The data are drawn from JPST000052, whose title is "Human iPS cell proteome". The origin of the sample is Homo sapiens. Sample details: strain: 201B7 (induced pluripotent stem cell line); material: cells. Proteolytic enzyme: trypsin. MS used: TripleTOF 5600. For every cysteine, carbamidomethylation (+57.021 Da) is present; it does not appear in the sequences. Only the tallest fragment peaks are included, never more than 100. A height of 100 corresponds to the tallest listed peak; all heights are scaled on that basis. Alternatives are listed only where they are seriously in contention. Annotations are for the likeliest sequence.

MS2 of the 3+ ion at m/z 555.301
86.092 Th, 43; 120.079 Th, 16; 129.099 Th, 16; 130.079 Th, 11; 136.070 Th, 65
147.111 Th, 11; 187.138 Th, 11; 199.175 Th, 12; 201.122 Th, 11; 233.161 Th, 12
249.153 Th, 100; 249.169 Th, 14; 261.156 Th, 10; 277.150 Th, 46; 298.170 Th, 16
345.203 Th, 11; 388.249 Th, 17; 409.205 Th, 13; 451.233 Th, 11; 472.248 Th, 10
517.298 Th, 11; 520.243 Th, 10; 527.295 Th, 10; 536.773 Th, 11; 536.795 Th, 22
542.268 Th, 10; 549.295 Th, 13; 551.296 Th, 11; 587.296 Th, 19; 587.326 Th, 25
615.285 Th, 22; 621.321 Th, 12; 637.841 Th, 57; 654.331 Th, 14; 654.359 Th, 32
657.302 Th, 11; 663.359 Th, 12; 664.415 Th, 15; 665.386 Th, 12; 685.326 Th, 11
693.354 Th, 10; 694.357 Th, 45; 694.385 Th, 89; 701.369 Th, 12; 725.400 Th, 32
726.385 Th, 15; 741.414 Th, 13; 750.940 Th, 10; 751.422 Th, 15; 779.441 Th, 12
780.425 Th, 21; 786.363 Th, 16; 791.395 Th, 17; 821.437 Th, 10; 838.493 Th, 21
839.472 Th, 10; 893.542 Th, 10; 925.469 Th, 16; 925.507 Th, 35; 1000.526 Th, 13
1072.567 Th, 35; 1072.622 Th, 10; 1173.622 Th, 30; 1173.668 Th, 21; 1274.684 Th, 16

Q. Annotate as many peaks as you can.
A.
- 147.111: y1
- 388.249: y3
- 517.298: y4
- 654.359: y5
- 725.400: y6
- 838.493: y7
- 925.507: y8
- 1072.567: y9
- 536.795: y9²⁺
- 1173.622: y10
- 587.326: y10²⁺
- 1274.684: y11
- 637.841: y11²⁺
- 694.385: y12²⁺
- 750.940: y13²⁺
- 277.150: b2
- 821.437: y7-NH3
- 549.295: prec-H2O³⁺
- 451.233: internal LAHE
- 120.079: imm(F)

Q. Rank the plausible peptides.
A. YLITTFSLAHELQK
Match confidence: secure, 99%

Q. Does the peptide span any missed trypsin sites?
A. Missed cleavages: none.

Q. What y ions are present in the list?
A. y1, y3, y4, y5, y6, y7, y8, y9, y10, y11, y12 and y13.

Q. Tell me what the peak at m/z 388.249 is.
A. The m/z 388.249 peak is y3, meaning the last 3 residues (LQK), charge 1+.

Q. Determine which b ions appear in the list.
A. b2.